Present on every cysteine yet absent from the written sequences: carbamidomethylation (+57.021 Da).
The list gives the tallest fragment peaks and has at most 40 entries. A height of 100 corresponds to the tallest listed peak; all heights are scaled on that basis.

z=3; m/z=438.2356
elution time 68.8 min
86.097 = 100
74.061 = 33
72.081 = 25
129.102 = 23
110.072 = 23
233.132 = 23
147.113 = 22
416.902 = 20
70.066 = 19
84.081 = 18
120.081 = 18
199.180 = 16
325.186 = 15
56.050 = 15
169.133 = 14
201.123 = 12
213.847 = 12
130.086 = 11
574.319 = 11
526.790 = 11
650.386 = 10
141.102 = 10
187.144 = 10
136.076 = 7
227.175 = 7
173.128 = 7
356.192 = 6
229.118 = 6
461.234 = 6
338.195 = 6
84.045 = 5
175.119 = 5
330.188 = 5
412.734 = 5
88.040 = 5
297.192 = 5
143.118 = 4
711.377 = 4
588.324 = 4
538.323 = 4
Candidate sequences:
- M(+15.99)IDLIHLQADK: 0.99
Backbone bonds with an ion: 6 of 10
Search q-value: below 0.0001
Species: Cryptococcus neoformans
Measured neutral mass: 1311.685 Da
Order taken from the database: M1-I2, D3-L4, Q8-D10
Peaks accounted for: y_1(2+) = 74.06, immonium Q-NH3 = 84.05, immonium K-NH3 = 84.08, immonium L/I = 86.10, immonium D = 88.04, immonium H = 110.07, y_1-H2O = 129.10, y_1-NH3 = 130.09, y_1 = 147.11, internal LI-CO = 199.18, internal ID-CO = 201.12, internal LI = 227.18, internal ID = 229.12, a_2 = 233.13, y_6(2+) = 356.19, y_7(2+) = 412.73, precursor-CH4SO(3+) = 416.90, y_4 = 461.23, y_9(2+) = 526.79, b_5-CH4SO = 538.32, y_5 = 574.32, y_6 = 711.38

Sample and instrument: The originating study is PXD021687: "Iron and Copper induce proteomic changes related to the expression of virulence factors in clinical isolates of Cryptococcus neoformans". Organism(s): Cryptococcus neoformans VNI. Cleaved with trypsin. Acquisition instrument: Q Exactive HF.